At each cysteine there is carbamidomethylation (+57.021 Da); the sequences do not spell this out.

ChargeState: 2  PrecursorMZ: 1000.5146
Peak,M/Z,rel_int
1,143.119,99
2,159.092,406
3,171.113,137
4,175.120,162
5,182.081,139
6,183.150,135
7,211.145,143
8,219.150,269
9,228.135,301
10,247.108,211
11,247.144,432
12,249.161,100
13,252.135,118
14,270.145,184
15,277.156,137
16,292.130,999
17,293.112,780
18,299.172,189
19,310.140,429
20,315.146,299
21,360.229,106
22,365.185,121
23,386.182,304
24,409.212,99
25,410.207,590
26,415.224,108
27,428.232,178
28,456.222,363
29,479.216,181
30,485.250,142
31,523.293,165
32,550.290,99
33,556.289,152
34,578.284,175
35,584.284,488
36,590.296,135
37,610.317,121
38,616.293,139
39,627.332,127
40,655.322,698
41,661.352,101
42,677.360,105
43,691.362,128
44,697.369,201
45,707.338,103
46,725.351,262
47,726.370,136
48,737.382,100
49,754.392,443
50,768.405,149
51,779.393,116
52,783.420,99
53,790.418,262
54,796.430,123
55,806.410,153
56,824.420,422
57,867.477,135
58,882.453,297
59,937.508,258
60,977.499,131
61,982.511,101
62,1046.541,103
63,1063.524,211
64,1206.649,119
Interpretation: FVYLSDVLPTAWQAVQY - confident
Monoisotopic mass: 1999.0091 Da
Precursor mass error: +2.8 ppm
Bond coverage: 10 of 16
From protein: Formaldehyde dismutase (fdm1, A0ABY3YVS7)
Position in protein: 157-173
Peptide ends: one end was not made by the enzyme
Stretches of unproven order: F1-V2, S5-D6, P9-A11, W12-A14
Assigned peaks:
| m/z | ion |
|---|---|
| 182.081 | y1 |
| 310.140 | y2 |
| 409.212 | y3 |
| 1063.524 | y9 |
| 247.144 | b2 |
| 410.207 | b3 |
| 523.293 | b4 |
| 725.351 | b6 |
| 824.420 | b7 |
| 937.508 | b8 |
| 1206.649 | b11 |
| 292.130 | y2-H2O |
| 293.112 | y2-NH3 |
| 707.338 | b6-H2O |
| 806.410 | b7-H2O |
| 219.150 | a2 |
| 796.430 | a7 |
| 252.135 | PTA-H2O internal |
| 270.145 | PTA internal |
| 299.172 | QAV internal |
| 386.182 | AWQ internal |
| 456.222 | PTAW internal |
| 479.216 | YLSD internal |
| 485.250 | WQAV internal |
| 584.284 | PTAWQ internal |
| 655.322 | PTAWQA internal |
| 159.092 | W immonium |

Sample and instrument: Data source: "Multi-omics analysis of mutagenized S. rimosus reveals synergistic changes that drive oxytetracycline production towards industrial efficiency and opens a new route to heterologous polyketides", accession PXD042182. The specimen is from Streptomyces rimosus subsp. rimosus. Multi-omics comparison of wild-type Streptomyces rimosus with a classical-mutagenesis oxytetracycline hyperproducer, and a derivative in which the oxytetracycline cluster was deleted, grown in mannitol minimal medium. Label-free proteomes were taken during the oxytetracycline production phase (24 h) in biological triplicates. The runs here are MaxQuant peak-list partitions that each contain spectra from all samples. Glass-bead lysis in ammonium bicarbonate, trifluoroethanol, DTT/iodoacetamide, trypsin digestion, SepPak cleanup; nanoLC C18 67 min gradient on Q Exactive Plus, data-dependent top 10 HCD; MaxQuant label-free quantification. Digestion was done with trypsin. Fragments with a clear isotope pattern were recalculated as singly charged ions.